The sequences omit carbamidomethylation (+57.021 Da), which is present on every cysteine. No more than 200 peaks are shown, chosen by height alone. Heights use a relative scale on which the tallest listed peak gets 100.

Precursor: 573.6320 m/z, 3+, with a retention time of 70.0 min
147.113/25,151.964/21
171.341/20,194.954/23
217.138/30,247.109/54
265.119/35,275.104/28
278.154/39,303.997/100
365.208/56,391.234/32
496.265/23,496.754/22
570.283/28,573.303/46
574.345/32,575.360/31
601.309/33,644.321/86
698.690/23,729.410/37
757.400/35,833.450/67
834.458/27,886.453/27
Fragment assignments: 644.321 b_5+, 833.450 y_7+, 278.154 y_2+, 729.410 a_6+, 757.400 b_6+, 391.234 y_3+, 575.360 y_5+, 217.138 a_2+, 834.458 y_7+ iso1, 886.453 b_7+, 147.113 y_1+
Peptide matches:
#1 MLRENLEEEAILMK, very high, 99%
Modifications: none
Matched intensity: 45%
Backbone bonds with an ion: 7 of 13
Protein match: NADH dehydrogenase [ubiquinone] 1 alpha subcomplex subunit 13 (ndufa13, Q6PC49)
Protein's organism: Danio rerio
Precursor neutral mass: 1717.874 Da

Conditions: The sample was taken from Danio rerio. enzyme=trypsin. These are HCD spectra acquired on Q Exactive HF.